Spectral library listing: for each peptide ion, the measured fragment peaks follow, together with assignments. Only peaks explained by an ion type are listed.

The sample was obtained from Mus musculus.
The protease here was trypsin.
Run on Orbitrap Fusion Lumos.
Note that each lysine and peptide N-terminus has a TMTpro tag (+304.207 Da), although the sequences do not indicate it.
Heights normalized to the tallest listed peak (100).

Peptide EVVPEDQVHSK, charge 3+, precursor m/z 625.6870
m=110.071 i=21 "imm. H"
m=199.107 i=2 "int. PE-CO"
m=225.097 i=3 "int. HS"
m=227.102 i=6 "int. PE"
m=237.133 i=3 "int. VH"
m=244.092 i=3 "int. DQ"
m=305.213 i=5 "cleaved tag"
m=342.128 i=14 "int. PED"
m=378.738 i=2 "y4-H2O++"
m=406.260 i=2 "a1"
m=442.765 i=4 "y5-H2O++"
m=451.318 i=26 "y1"
m=451.771 i=2 "y5++"
m=470.186 i=17 "int. PEDQ"
m=505.328 i=2 "a2"
m=520.339 i=2 "y2-H2O"
m=533.324 i=29 "b2"
m=538.350 i=66 "y2"
m=569.255 i=4 "int. PEDQV"
m=604.397 i=5 "a3"
m=632.392 i=100 "b3"
m=657.398 i=18 "y3-H2O"
m=675.409 i=85 "y3"
m=706.314 i=2 "int. PEDQVH"
m=774.477 i=11 "y4"
m=885.510 i=10 "y5-NH3"
m=973.512 i=23 "b6"
m=1017.561 i=8 "y6"
m=1073.574 i=2 "a7"
m=1101.570 i=23 "b7"
m=1172.641 i=2 "a8"
m=1200.637 i=16 "b8"
m=1225.641 i=5 "y8-H2O"
m=1243.656 i=33 "y8"
m=1337.698 i=6 "b9"
m=1342.725 i=4 "y9"
m=1424.729 i=4 "b10"
Match confidence: 0.99

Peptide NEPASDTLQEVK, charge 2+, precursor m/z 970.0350
m=305.214 i=37 "cleaved tag"
m=419.256 i=57 "b1"
m=451.319 i=100 "y1"
m=520.304 i=31 "a2"
m=548.299 i=97 "b2"
m=550.388 i=47 "y2"
m=645.351 i=8 "b3"
m=679.429 i=29 "y3"
m=716.391 i=22 "b4"
m=790.465 i=13 "y4-NH3"
m=807.490 i=30 "y4"
m=918.448 i=53 "b6"
m=920.568 i=14 "y5"
m=1019.494 i=27 "b7"
m=1021.622 i=34 "y6"
m=1132.580 i=34 "b8"
m=1136.653 i=11 "y7"
m=1260.638 i=27 "b9"
m=1372.659 i=10 "b10-NH3"
m=1389.683 i=46 "b10"
m=1391.767 i=58 "y10"
m=1488.747 i=26 "b11"
Match confidence: 0.99

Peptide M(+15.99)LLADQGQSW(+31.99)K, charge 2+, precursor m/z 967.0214
m=305.214 i=63 "cleaved tag"
m=451.320 i=58 "y1"
m=452.250 i=69 "b1"
m=501.336 i=72 "b2-CH4SO"
m=537.339 i=15 "a2"
m=565.334 i=41 "b2"
m=614.420 i=81 "b3-CH4SO"
m=650.424 i=10 "a3"
m=652.363 i=45 "y2-NH3"
m=669.389 i=38 "y2"
m=678.418 i=37 "b3"
m=685.457 i=45 "b4-CH4SO"
m=749.455 i=17 "b4"
m=756.420 i=71 "y3"
m=800.484 i=100 "b5-CH4SO"
m=867.455 i=9 "y4-NH3"
m=884.480 i=19 "y4"
m=928.543 i=30 "b6-CH4SO"
m=941.501 i=60 "y5"
m=985.564 i=16 "b7-CH4SO"
m=992.540 i=8 "b6"
m=1049.562 i=5 "b7"
m=1051.549 i=11 "y6-H2O"
m=1052.535 i=36 "y6-NH3"
m=1069.558 i=62 "y6"
m=1113.622 i=24 "b8-CH4SO"
m=1177.615 i=6 "b8"
m=1184.586 i=38 "y7"
m=1200.656 i=8 "b9-CH4SO"
m=1255.624 i=42 "y8"
m=1368.707 i=19 "y9"
m=1418.725 i=8 "b10-CH4SO"
m=1481.792 i=14 "y10"
Match confidence: 0.90